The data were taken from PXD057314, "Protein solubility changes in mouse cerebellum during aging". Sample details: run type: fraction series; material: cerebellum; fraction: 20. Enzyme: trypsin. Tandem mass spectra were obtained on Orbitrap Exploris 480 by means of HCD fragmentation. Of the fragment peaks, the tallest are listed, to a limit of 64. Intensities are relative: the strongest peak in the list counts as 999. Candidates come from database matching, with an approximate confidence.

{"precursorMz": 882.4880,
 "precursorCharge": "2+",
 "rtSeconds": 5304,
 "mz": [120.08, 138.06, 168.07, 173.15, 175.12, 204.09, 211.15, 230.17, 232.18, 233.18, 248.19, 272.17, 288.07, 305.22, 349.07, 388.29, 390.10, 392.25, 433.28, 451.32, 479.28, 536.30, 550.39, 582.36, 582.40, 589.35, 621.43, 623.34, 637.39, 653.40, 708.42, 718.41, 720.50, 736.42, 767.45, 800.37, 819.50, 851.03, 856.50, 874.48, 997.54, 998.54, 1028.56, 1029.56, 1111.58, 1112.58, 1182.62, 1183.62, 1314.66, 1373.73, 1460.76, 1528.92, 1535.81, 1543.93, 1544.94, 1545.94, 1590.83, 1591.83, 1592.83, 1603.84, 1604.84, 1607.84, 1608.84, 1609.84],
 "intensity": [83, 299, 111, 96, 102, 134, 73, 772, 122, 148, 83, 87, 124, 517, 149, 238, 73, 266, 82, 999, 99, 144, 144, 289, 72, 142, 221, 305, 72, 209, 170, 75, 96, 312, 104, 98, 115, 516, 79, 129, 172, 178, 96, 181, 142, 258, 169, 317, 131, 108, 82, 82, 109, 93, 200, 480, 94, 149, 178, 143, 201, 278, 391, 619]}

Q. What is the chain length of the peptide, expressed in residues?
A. The peptide is 11 residues long.

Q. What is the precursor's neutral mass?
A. 1762.961 Da, from (m/z − 1.00728) × 2.

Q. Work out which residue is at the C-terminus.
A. Lysine, K.

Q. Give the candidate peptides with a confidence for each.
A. {"(+304.21)-SSGSLFNNAMK(+304.21)": "99%"}

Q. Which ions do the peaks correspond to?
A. {"451.32": "y1", "305.22": "tag ion", "736.42": "b5", "623.34": "b4", "582.36": "y2", "392.25": "b1", "653.40": "y3", "998.54": "b7 iso1", "997.54": "b7", "708.42": "a5", "1182.62": "b9", "536.30": "b3", "1111.58": "b8", "767.45": "y4", "479.28": "b2", "1028.56": "y6", "120.08": "imm F", "718.41": "b5-18"}

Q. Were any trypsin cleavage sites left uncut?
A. Zero missed sites.

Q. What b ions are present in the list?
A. b1, b2, b3, b4, b5, b7, b8 and b9.

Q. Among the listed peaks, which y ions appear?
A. y1, y2, y3, y4 and y6.

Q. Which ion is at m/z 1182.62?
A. The identity of the m/z 1182.62 peak is b9: the first 9 residues (SSGSLFNNA), charge 1+.